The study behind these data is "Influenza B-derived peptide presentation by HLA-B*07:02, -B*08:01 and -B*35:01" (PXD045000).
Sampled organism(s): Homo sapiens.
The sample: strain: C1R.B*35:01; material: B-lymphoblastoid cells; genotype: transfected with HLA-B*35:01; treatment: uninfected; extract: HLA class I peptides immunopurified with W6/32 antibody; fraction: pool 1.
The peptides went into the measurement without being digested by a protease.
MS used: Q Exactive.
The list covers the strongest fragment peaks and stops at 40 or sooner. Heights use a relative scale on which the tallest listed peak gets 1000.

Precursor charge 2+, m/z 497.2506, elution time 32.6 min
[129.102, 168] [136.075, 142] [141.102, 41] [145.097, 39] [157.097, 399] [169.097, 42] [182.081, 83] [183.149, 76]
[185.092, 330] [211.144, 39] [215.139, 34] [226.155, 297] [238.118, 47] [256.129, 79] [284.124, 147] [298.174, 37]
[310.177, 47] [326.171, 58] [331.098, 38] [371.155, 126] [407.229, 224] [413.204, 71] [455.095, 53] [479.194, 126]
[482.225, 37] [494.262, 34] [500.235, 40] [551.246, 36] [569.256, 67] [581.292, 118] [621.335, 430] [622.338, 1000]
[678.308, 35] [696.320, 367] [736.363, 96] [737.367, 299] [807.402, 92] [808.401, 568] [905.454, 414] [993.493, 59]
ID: SPLDSSPKY
How sure: 0.99
Calculated monoisotopic mass: 992.4815 Da
Precursor mass error: +5.2 ppm
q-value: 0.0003
Protein match: Diacylglycerol lipase-beta (DAGLB, Q8NCG7)
Taxon: Homo sapiens
Observed mass: 992.487 Da
Order not fixed by the main ion series: S1-P2
Peak assignments: 157.097 -> a2 | 696.320 -> y6 | 185.092 -> b2 | 407.229 -> y3 | 136.075 -> imm(Y) | 581.292 -> y5 | 182.081 -> y1 | 413.204 -> b4 | 569.256 -> b6-H2O | 993.493 -> prec | 326.171 -> int. PLD | 310.177 -> y2 | 500.235 -> b5 | 298.174 -> b3 | 482.225 -> b5-H2O | 678.308 -> y6-H2O | 494.262 -> y4
Likely co-fragmented peptide: SPADPTRTF [z=2] - 256.129 -> b3 | 371.155 -> b4 | 621.335 -> y5 | 736.363 -> y6 | 807.402 -> y7